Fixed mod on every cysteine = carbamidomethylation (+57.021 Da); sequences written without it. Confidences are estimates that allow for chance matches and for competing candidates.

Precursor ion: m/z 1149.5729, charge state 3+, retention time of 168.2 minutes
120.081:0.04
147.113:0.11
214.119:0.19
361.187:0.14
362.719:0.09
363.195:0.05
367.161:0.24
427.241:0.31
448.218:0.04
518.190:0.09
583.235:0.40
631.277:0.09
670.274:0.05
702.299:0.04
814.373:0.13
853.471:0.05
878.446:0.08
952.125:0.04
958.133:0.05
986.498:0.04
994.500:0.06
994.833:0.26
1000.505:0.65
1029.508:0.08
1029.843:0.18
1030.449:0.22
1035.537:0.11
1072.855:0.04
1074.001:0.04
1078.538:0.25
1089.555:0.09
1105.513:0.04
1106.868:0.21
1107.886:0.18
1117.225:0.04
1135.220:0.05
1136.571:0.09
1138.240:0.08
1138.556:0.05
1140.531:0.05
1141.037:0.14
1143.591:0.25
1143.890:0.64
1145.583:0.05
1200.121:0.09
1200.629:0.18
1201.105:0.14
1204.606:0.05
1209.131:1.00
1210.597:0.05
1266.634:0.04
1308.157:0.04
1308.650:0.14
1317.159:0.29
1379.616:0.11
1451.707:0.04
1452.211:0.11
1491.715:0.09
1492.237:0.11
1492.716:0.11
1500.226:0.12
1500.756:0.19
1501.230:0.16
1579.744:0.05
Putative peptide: VNFSPPGDTN(+0.98)SLFPGTWYLERVDEQHRRK
Estimated confidence: high, 90%
Formula: C154H228N44O47 | Calculated mass: 3445.6804 Da | Mass error: +4.8 ppm | Intensity explained: 55% | From protein: Hydroxymethylglutaryl-CoA synthase, mitochondrial (HMGCS2, P54868) | Residues: 474-502 | Organism: Homo sapiens | Precursor neutral mass: 3445.697 Da | Order taken from the database: V1-N2, P6-D8, S11-F13, P14-D23, Q25-R28
Fragment assignments: 147.113 (y1), 362.719 (y5(2+)), 853.471 (y6), 427.241 (y6(2+)), 1035.537 (y16(2+)), 1209.131 (y19(2+)), 1266.634 (y20(2+)), 1317.159 (y21(2+)), 1451.707 (y24(2+)), 1500.226 (y25(2+)), 1029.508 (y26(3+)), 214.119 (b2), 361.187 (b3), 448.218 (b4), 814.373 (b8), 1030.449 (b10), 1200.121 (y19-H2O(2+)), 1200.629 (y19-NH3(2+)), 1308.157 (y21-H2O(2+)), 1308.650 (y21-NH3(2+)), 1491.715 (y25-NH3(2+)), 1143.890 (precursor-NH3(3+)), 367.161 (internal PPGD), 583.235 (internal PPGDTN(+0.98)), 120.081 (F immonium), 1029.843 (y26(3+) 13C), 1452.211 (y24(2+) 13C)

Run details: Derived from Homo sapiens. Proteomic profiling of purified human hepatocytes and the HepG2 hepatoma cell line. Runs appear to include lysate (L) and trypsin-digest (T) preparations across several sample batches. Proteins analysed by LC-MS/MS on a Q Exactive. Experimental condition: method: Q Exactive, LC-MS/MS. The enzyme used for digestion was trypsin. Tandem mass spectra were obtained by HCD.